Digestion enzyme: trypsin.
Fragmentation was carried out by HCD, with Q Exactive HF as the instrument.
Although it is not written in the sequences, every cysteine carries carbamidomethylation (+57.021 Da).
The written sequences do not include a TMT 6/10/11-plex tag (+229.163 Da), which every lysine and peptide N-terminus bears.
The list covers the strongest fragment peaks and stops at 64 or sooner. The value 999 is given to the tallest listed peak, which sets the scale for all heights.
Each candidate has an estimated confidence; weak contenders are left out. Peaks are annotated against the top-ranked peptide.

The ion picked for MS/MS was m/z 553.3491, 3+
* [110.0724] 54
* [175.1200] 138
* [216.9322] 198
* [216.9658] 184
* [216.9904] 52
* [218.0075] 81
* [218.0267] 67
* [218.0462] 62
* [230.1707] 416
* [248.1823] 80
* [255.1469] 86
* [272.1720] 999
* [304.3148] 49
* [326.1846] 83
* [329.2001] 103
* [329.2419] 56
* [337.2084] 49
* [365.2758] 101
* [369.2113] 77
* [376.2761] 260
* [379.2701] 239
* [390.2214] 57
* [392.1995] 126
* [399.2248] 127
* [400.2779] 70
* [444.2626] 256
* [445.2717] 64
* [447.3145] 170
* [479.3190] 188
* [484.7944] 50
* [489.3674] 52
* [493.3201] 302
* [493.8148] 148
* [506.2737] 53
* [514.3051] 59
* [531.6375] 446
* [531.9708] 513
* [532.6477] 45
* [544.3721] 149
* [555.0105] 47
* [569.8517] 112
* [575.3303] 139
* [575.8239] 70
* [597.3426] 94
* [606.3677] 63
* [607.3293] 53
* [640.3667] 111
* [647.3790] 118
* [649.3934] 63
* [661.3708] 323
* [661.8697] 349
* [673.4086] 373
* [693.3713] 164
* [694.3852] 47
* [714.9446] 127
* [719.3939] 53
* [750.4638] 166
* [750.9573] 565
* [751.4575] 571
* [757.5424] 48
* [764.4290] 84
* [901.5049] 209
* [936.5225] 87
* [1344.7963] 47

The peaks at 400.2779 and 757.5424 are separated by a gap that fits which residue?
Delta = 357.2645; match: lysine (K) with a TMT 6/10/11-plex tag (residue mass 357.2579).

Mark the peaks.
cleaved tag	230.1707
y4²⁺	337.2084
y1	376.2761
b3²⁺	379.2701
b2	400.2779
y2	447.3145
b5²⁺	493.3201
b7²⁺	606.3677
y4	673.4086
b3	757.5424
y6	901.5049

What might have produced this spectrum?
GLKPMPEAK, probability 99%

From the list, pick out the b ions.
b2, b3, b5 and b7.

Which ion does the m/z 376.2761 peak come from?
For m/z 376.2761, the assignment is y1: the last residue (K), charge 1+.